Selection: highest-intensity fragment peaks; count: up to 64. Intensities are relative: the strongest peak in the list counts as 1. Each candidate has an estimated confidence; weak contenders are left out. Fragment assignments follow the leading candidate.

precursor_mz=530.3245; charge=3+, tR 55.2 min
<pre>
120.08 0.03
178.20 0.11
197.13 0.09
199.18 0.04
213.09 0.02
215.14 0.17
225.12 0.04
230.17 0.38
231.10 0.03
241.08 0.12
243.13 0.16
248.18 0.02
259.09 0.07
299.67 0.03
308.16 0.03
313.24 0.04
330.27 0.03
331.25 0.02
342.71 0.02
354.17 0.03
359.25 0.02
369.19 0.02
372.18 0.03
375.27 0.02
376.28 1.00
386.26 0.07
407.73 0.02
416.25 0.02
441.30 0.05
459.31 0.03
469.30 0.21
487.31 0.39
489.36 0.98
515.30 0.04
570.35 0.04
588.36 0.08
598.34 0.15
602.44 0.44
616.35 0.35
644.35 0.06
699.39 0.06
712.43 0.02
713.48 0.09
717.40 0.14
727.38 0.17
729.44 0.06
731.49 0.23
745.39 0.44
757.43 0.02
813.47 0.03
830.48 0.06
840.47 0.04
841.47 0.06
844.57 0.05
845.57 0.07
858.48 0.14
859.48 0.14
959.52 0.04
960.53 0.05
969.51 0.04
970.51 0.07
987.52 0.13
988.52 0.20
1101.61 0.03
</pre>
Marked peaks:
- 376.28: y1
- 489.36: y2
- 602.44: y3
- 731.49: y4
- 844.57: y5
- 487.31: b2
- 616.35: b3
- 745.39: b4
- 858.48: b5
- 987.52: b6
- 359.25: y1-17
- 713.48: y4-18
- 469.30: b2-18
- 598.34: b3-18
- 299.67: b3-18^2
- 727.38: b4-18
- 840.47: b5-18
- 969.51: b6-18
- 459.31: a2
- 588.36: a3
- 717.40: a4
- 830.48: a5
- 959.52: a6
- 215.14: internal EL-28
- 225.12: internal EL-18
- 231.10: internal EE-28
- 241.08: internal EE-18
- 243.13: internal EL
- 259.09: internal EE
- 354.17: internal EEL-18
- 372.18: internal EEL
- 729.44: internal K(+229.16)EEL
- 230.17: intact tag
- 859.48: b5 M+1
Candidates:
1. EK(+229.16)EELELLK(+229.16)	firm, 99%
Precursor error: +1.7 ppm; Share of listed intensity explained: 82%; Bonds covered: 7 of 8; Protein match: Mitochondrial proton/calcium exchanger protein (Letm1, Q9Z2I0); Position in protein: 564-572; Residues the ladder does not order: E1-K2

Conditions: This sample is of Mus musculus origin. Conditions of this sample: run type: fraction series; material: liver; genotype: Hlcs floxed; time: 24 h fasted; tmt mix: eGFP-injected control and iCre-injected Hlcs liver knockout; fraction: 16. The protease here was trypsin. Instrument = Orbitrap Fusion Lumos; fragmentation = HCD.